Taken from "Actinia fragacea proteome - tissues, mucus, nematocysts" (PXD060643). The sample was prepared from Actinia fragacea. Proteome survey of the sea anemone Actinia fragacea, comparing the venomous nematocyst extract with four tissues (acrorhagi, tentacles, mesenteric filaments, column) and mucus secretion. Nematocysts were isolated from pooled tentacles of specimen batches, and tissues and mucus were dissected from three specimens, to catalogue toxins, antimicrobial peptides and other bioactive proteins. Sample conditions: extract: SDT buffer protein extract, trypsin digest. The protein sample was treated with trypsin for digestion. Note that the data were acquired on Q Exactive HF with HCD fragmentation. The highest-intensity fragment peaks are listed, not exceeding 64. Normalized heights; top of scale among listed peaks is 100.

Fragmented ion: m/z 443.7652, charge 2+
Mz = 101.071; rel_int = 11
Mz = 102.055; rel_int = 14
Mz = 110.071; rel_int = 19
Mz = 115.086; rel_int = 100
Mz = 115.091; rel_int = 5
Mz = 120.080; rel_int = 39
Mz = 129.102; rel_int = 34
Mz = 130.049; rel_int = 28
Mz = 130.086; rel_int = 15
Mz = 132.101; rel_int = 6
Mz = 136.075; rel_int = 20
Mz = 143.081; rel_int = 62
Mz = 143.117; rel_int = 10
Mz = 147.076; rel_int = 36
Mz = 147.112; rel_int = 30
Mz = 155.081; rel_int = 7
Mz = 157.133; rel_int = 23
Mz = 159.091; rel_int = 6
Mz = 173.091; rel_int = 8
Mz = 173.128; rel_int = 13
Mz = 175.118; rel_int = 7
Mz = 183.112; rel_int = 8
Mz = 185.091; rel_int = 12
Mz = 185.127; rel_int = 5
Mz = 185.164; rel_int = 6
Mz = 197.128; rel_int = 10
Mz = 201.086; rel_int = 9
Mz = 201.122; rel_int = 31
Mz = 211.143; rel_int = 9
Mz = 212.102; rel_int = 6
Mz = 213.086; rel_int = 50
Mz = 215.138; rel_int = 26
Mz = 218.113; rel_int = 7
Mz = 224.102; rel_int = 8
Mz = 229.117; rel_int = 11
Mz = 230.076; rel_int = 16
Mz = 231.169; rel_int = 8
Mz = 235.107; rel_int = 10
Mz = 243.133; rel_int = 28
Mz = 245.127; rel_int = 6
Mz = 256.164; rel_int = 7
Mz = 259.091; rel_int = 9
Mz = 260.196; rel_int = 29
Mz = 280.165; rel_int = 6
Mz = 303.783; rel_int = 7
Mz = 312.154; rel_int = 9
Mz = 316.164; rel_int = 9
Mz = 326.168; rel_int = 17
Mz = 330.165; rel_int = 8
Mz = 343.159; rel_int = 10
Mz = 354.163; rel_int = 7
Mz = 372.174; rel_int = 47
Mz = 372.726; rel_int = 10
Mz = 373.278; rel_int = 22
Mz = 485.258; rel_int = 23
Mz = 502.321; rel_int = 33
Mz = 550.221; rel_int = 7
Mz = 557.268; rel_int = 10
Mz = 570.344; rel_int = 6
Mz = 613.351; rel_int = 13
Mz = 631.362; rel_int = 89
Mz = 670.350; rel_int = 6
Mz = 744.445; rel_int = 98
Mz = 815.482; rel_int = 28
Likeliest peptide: AALEELLK
Probability: 99%
PTMs: none
Formula: C40H71N9O13
Monoisotopic mass: 885.5171 Da
Precursor error: -1.4 ppm
Cleavage: one end was not made by the enzyme
Peak identities: imm. E at 102.06; a2 at 115.09; y1-H2O at 129.10; y1-NH3 at 130.09; b2 at 143.08; y1 at 147.11; AL-CO internal at 157.13; AL internal at 185.13; LE-CO internal at 215.14; LE internal at 243.13; b3 at 256.16; EE internal at 259.09; y2 at 260.20; LEE-H2O internal at 354.16; LEE internal at 372.17; y6^2 at 372.73; y3 at 373.28; LEEL internal at 485.26; y4 at 502.32; y5-H2O at 613.35; y5 at 631.36; y6 at 744.45; y7 at 815.48